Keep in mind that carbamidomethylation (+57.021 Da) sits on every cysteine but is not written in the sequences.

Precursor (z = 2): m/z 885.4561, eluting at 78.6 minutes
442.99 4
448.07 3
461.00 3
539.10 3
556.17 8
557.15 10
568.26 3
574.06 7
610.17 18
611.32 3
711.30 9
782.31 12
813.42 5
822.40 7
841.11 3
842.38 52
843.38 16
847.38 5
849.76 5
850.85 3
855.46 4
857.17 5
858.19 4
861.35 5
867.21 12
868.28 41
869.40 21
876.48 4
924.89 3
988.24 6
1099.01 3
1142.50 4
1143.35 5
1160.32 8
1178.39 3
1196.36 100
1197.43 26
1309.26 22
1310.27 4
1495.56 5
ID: CNSVLPGFIATPMTQK(+6.02)
Certainty: good, 90%
Modified residues: a heavy SILAC label on K16
Theoretical neutral mass: 1768.8947 Da
Error: +1.6 ppm
Intensity explained: 57%
Cleavages seen: 7 of 15
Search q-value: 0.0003
Protein match: (3R)-3-hydroxyacyl-CoA dehydrogenase (Hsd17b8, P50171)
Residues: 192-207
Taxon: Mus musculus
Interpreted peaks:
mz,ion
442.99,b4-H2O
448.07,y8++
461.00,b4
556.17,b5-H2O
557.15,b5-NH3
574.06,b5
610.17,y5
611.32,y5 iso1
711.30,y6
782.31,y7
857.17,b8-H2O
988.24,b9
1142.50,b11-H2O
1143.35,b11-NH3
1160.32,b11
1178.39,y11-H2O
1196.36,y11
1197.43,y11 iso1
1309.26,y12
1310.27,y12 iso1
1495.56,y14

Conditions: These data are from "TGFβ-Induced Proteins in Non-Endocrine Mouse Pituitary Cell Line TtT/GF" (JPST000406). The material is from Mus musculus. Sample conditions: strain: TtT/GF; material: cultured cells; silac mix: vehicle (light) and SB431542 TGFβ receptor I inhibitor (heavy); fraction: fraction 18. For digestion, trypsin was used. For these measurements the instrument was LTQ Orbitrap. Fragment m/z values are accurate only to about 0.5.